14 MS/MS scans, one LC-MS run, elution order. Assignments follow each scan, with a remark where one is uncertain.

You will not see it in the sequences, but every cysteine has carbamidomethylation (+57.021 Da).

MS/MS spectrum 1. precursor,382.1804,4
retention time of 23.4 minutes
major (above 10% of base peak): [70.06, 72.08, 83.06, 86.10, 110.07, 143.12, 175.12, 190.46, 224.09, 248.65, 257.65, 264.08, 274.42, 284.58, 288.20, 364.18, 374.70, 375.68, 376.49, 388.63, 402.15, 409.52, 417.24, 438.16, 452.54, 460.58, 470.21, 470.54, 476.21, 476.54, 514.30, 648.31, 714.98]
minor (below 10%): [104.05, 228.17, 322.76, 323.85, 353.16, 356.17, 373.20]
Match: VAEVHGEDHPELR and a potassium ion in place of a proton (+37.956 Da), position not fixed by the fragments, 90%
Measured neutral mass: 1524.692 Da
Fragment ions: 72.08 immonium V | 110.07 immonium H | 257.65 y4^2+ | 70.06 immonium P | 86.10 immonium L/I | 476.21 y12^3+ | 288.20 y2 | 409.52 y10^3+ | 376.49 y9^3+ | 417.24 y3 | 175.12 y1 | 514.30 y4 | 438.16 b8^2+ | 248.65 y4-H2O^2+

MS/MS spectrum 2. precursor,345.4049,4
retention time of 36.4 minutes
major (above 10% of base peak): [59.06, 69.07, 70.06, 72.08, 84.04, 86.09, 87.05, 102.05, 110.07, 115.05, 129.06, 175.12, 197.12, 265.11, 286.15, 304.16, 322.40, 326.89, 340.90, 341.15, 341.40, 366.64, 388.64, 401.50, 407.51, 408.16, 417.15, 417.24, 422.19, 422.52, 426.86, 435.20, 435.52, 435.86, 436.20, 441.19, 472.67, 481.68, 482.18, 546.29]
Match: GGTEHVVDELER + a calcium ion in place of two protons (+37.947 Da) (site open), 90%
Measured neutral mass: 1377.590 Da
Fragment ions: 87.05 a2 | 86.09 immonium L/I | 304.16 y2 | 441.19 y11^3+ | 102.05 immonium E | 72.08 immonium V | 175.12 y1 | 417.15 b8^2+ | 115.05 b2 | 341.40 precursor-NH3^4+ isotope | 481.68 b9^2+ | 341.15 precursor-NH3^4+ | 417.24 y3 | 110.07 immonium H | 472.67 b9-H2O^2+ | 340.90 precursor-H2O^4+ | 286.15 y2-H2O | 422.19 y10^3+ | 546.29 y4

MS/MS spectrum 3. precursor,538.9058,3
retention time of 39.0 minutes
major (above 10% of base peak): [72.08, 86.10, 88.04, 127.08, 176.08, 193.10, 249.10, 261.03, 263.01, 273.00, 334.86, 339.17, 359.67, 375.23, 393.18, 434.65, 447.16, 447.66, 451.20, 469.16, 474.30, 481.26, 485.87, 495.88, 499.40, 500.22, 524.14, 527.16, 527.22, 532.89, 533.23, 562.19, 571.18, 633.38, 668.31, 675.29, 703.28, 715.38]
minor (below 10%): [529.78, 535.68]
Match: no confident match
Measured neutral mass: 1613.696 Da

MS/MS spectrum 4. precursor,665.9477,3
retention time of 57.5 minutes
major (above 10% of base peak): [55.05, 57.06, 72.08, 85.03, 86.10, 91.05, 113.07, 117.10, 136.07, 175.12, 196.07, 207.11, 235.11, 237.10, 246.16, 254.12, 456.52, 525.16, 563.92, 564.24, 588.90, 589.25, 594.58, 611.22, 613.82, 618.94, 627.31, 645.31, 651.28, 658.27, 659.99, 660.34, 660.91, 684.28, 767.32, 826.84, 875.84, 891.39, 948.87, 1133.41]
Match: VDEGLDPACVVNCPADAR and a calcium ion in place of two protons (+37.947 Da), position not fixed by the fragments, 30%
Measured neutral mass: 1994.821 Da
Fragment ions: 72.08 immonium V | 246.16 y2 | 86.10 immonium L/I | 594.58 y16^3+ | 175.12 y1 | 948.87 y17^2+ | 826.84 y15^2+ | 684.28 y12^2+

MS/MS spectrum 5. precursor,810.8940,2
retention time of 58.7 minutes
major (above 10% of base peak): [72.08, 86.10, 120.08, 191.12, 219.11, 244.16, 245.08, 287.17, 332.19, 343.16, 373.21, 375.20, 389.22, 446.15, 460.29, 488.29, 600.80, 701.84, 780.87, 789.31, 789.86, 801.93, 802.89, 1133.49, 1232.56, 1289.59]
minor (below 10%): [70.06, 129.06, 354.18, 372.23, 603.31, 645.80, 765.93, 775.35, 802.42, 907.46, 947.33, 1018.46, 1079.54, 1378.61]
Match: FAIGVDS(+27.99)DQSVTEPK, 35% or FAIGVDSDQS(+27.99)VTEPK, 35% or FAIGVDSDQSVT(+27.99)EPK, 15%
Same sequence; the site is what is uncertain.
Measured neutral mass: 1619.773 Da
Fragment ions, taking the likeliest candidate: 219.11 b2 | 244.16 y2 | 86.10 immonium L/I | 701.84 y13^2+ | 332.19 b3 | 120.08 immonium F | 1289.59 y12 | 1133.49 y10 | 373.21 y3 | 191.12 a2 | 389.22 b4 | 488.29 b5 | 72.08 immonium V | 1232.56 y11 | 446.15 internal S(+27.99)DQS | 603.31 b6 | 1018.46 y9 | 70.06 immonium P

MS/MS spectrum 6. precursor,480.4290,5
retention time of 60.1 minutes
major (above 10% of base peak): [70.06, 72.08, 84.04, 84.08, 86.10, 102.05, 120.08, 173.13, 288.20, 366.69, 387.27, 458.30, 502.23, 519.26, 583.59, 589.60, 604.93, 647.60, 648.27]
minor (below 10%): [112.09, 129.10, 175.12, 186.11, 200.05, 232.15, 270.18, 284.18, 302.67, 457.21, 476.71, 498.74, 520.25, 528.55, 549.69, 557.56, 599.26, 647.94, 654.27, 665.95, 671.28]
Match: KFENIPDEEKDEALDEAVIR with a calcium ion in place of two protons (+37.947 Da); the site is not settled, 40%
Measured neutral mass: 2397.109 Da
Fragment ions: 86.10 immonium L/I | 589.60 y15^3+ | 84.08 immonium K-NH3 | 70.06 immonium P | 288.20 y2 | 72.08 immonium V | 387.27 y3 | 502.23 b4-NH3 | 519.26 b4 | 102.05 immonium E | 120.08 immonium F | 647.60 b16^3+ | 528.55 b13^3+ | 175.12 y1 | 671.28 b17^3+ | 112.09 immonium R-NH3

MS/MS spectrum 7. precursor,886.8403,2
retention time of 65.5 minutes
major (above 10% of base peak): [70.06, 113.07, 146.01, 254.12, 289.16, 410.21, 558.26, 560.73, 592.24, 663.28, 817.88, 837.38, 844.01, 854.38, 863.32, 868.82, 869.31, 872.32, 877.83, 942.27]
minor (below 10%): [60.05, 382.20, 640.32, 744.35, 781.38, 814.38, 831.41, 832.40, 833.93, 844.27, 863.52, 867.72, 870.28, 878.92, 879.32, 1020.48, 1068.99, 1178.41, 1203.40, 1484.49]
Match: unidentified
Measured neutral mass: 1771.666 Da

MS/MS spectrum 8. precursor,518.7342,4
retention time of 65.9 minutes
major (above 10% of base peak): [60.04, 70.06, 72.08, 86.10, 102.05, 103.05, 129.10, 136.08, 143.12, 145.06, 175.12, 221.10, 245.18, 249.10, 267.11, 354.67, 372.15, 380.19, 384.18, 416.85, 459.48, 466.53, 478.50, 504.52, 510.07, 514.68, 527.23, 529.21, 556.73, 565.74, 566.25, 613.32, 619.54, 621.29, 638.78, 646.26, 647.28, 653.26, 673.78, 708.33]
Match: EHIGLAEGLGDYASGEM(+15.99)LR with a calcium ion in place of two protons (+37.947 Da); the site is not settled, 40%
Measured neutral mass: 2070.908 Da
Fragment ions: 136.08 immonium Y | 86.10 immonium L/I | 102.05 a1 | 354.67 y6^2+ | 647.28 b12^2+ | 60.04 immonium S | 267.11 b2 | 565.74 b11^2+ | 708.33 y6 | 621.29 y5 | 145.06 internal SG | 175.12 y1 | 380.19 b3 | 556.73 b11-H2O^2+ | 673.78 b13-H2O^2+ | 249.10 b2-H2O

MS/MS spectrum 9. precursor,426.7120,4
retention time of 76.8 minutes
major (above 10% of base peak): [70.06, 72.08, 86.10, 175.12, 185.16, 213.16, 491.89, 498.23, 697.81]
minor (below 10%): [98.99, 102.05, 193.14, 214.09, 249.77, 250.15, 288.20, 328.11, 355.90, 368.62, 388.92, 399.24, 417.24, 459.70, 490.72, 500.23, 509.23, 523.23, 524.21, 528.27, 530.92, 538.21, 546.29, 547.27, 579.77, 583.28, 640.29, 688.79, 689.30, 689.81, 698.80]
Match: IVPDDALGEPLEEIR with a potassium ion in place of a proton (+37.956 Da) (unlocalised), 90%
Measured neutral mass: 1702.819 Da
Fragment ions: 86.10 immonium L/I | 185.16 a2 | 70.06 immonium P | 213.16 b2 | 72.08 immonium V | 175.12 y1 | 697.81 y12^2+ | 417.24 y3 | 288.20 y2 | 328.11 internal PDD | 640.29 y11^2+ | 399.24 y3-H2O | 546.29 y4 | 102.05 immonium E | 547.27 y9^2+ | 490.72 y8^2+ | 689.30 y12-NH3^2+

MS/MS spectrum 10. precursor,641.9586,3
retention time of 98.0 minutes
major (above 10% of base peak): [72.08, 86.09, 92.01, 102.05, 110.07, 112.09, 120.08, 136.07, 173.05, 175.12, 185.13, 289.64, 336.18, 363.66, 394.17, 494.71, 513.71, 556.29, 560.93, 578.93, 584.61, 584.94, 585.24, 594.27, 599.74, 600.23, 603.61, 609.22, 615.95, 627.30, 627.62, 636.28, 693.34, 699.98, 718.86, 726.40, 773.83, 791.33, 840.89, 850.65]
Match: GDADFALIQNDVAYFAR plus a calcium ion in place of two protons (+37.947 Da), site not determined, 30%
Measured neutral mass: 1922.854 Da
Fragment ions: 636.28 precursor-NH3^3+ | 584.94 y15^3+ isotope | 86.09 immonium L/I | 120.08 immonium F | 584.61 y15^3+ | 173.05 b2 | 112.09 immonium R-NH3 | 136.07 immonium Y | 72.08 immonium V | 556.29 y4 | 560.93 y14^3+ | 726.40 y6 | 840.89 y14^2+

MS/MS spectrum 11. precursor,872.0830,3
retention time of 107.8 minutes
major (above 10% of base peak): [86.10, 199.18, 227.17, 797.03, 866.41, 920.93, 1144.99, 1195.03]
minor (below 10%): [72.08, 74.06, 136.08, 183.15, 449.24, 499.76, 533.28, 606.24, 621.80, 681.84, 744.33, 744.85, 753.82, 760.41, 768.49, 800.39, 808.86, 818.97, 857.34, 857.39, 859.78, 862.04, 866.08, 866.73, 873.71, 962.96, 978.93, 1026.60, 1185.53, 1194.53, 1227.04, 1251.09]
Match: IIVDAFDNLVDAYETHNLPNFR + a calcium ion in place of two protons (+37.947 Da) (site open), 40%
Measured neutral mass: 2613.227 Da
Fragment ions: 86.10 immonium L/I | 199.18 a2 | 227.17 b2 | 866.41 precursor-NH3^3+ | 920.93 y15^2+ | 1144.99 y19^2+ | 499.76 y8^2+ | 136.08 immonium Y | 760.41 y6 | 866.08 precursor-H2O^3+ | 1251.09 y21^2+ | 533.28 y4 | 1185.53 y20-H2O^2+ | 74.06 immonium T | 72.08 immonium V | 449.24 y7^2+ | 1194.53 y20^2+

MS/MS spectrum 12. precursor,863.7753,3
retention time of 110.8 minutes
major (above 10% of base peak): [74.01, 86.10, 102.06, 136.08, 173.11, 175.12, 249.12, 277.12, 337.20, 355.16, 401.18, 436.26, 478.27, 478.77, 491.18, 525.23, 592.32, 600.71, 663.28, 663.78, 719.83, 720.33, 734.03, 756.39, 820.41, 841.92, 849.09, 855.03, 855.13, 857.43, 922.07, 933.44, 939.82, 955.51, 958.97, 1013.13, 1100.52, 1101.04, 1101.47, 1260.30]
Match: FEIPQEDTVLDIPVPGELAVVDR with a calcium ion in place of two protons (+37.947 Da) (unlocalised), 35%
Measured neutral mass: 2588.304 Da
Fragment ions: 734.03 y20^3+ | 277.12 b2 | 86.10 immonium L/I | 955.51 y9 | 478.27 y9^2+ | 1100.52 y20^2+ | 102.06 immonium E | 175.12 y1

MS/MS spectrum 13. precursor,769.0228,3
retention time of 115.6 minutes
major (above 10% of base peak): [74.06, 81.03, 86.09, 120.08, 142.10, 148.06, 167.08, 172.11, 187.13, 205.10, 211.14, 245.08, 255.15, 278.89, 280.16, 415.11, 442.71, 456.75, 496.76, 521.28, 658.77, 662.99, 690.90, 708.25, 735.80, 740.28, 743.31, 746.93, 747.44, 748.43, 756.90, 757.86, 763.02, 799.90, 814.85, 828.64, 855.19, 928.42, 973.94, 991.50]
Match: unidentified
Measured neutral mass: 2304.047 Da

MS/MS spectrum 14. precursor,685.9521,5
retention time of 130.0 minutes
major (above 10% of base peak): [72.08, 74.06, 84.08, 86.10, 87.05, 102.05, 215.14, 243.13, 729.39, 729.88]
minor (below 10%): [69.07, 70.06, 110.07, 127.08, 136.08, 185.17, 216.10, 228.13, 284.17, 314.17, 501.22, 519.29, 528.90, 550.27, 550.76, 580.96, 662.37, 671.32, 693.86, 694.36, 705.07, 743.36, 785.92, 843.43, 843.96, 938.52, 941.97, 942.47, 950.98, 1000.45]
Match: LEEEK(+43.01)AEQVIEALNTDLADAYVLYHQLHK, 85%
Measured neutral mass: 3424.724 Da
Fragment ions: 86.10 immonium L/I | 72.08 immonium V | 215.14 a2 | 87.05 immonium N | 729.88 y12^2+ isotope | 243.13 b2 | 84.08 immonium K-NH3 | 74.06 y1^2+ | 102.05 immonium E | 729.39 y12^2+ | 843.43 y14^2+ | 785.92 y13^2+ | 519.29 y8^2+ | 136.08 immonium Y | 942.47 y16-NH3^2+ | 110.07 immonium H | 228.13 internal QV | 314.17 internal IEA | 743.36 b6 | 950.98 y16^2+ | 284.17 y2 | 550.27 b9^2+ | 693.86 y11^2+ | 938.52 y7 | 1000.45 b8 | 501.22 b4 | 662.37 y5 | 671.32 b11^2+ | 941.97 y16-H2O^2+

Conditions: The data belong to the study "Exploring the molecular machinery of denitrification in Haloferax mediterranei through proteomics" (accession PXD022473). Species sampled: Haloferax mediterranei ATCC 33500. Sample details: strain: R-4 (ATCC 33500); material: membrane fraction (detergent micelles); genotype: wild type; treatment: anaerobic with 50 mM nitrate (denitrifying); time: 6 days anaerobic incubation; medium: 20% salt water with 0.5% yeast extract; extract: Triton X-100 solubilised membrane proteins; method: reversed-phase peptide LC, positive ESI QTOF, Auto MS/MS. Protease for the digest: trypsin. Fragmentation method: CID.